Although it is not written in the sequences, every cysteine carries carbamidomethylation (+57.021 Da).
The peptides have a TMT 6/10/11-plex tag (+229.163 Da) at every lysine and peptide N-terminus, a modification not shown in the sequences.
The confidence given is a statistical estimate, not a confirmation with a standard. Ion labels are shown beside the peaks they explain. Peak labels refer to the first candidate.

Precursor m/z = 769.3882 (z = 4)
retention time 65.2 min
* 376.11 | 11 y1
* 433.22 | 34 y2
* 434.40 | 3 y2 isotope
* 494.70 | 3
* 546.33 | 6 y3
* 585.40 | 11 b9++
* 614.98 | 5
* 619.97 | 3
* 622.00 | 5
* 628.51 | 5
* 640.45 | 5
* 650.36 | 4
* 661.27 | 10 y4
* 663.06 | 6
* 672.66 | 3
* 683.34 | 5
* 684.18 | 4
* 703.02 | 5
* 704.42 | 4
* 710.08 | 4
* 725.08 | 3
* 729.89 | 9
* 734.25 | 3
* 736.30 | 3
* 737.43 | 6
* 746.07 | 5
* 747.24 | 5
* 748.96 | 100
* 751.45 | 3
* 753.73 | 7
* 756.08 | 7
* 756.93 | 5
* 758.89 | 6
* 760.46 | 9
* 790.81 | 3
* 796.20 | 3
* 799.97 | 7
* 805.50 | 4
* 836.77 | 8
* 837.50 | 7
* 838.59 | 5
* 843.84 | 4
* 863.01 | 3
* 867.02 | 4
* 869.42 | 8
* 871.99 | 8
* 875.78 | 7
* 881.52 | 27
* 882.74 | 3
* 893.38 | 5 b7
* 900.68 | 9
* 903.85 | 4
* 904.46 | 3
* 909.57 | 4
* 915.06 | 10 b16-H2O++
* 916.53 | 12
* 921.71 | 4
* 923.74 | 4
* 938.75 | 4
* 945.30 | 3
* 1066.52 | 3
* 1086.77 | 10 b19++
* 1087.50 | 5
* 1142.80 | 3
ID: SMTAGESLYSSQNSSSPEVIEDIGK, fairly high, 90%
Modified residues: only the fixed ones
Chemical formula: C124[13C]8H214N30[15N]2O49S
Calculated mass: 3073.5167 Da
Precursor error: +2.3 ppm
Cleavages seen: 7 of 24
Species: Mus musculus
Observed mass: 3073.524 Da
Residues whose order the peaks leave open: S1-S7, L8-Y9, S10-V19, I20-E21

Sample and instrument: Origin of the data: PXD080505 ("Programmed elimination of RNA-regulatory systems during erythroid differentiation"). Species in the dataset: Homo sapiens and Mus musculus. Sample details: material: sorted blood reticulocytes; method: TMT multiplexed, SPS-MS3 with FAIMS; fraction: BPRP fraction 10. Peptides were produced with trypsin as the protease. The peptide ions were fragmented by CID. Fragment m/z values are accurate only to about 0.5.